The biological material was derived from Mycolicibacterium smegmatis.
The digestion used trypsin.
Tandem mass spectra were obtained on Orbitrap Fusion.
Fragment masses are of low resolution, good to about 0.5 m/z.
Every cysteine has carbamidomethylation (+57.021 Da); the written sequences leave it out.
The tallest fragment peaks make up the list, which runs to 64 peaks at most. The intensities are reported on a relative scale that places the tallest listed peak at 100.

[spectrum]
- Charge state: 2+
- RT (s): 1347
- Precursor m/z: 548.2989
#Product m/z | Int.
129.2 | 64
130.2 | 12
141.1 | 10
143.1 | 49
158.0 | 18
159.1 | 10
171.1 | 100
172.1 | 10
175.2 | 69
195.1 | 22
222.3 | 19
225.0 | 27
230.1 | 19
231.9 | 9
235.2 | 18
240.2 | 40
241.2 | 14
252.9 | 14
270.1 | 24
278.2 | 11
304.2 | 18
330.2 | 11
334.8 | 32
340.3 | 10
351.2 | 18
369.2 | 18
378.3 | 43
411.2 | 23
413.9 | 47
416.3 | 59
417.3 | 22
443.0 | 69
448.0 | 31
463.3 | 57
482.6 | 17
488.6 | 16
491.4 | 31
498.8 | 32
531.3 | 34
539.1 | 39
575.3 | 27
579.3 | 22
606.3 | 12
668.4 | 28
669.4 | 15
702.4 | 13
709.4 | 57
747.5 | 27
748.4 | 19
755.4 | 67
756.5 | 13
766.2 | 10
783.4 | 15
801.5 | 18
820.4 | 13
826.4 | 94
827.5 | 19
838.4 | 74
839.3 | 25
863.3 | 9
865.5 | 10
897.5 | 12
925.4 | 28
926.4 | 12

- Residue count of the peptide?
  Residues: 11.

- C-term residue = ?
  Arginine (R).

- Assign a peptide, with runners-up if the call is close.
  - VAVASHDGLAR - 0.99

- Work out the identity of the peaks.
  143.1  a(2)
171.1  b(2)
175.2  y(1)
270.1  b(3)
334.8  y(6)++
378.3  y(7)++
413.9  y(8)++
416.3  y(4)
417.3  y(4) isotope
463.3  y(9)++
498.8  y(10)++
531.3  y(5)
539.1  prec-H2O++
668.4  y(6)
669.4  y(6) isotope
755.4  y(7)
756.5  y(7) isotope
826.4  y(8)
827.5  y(8) isotope
925.4  y(9)
926.4  y(9) isotope

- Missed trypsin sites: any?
  No missed sites.

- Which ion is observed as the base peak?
  m/z 171.1 corresponds to b(2), i.e. the first 2 residues (VA), charge 1+.

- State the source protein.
  Endo-type 6-aminohexanoate oligomer hydrolase (MSMEG_4908, A0R1X5), residues 248 to 258.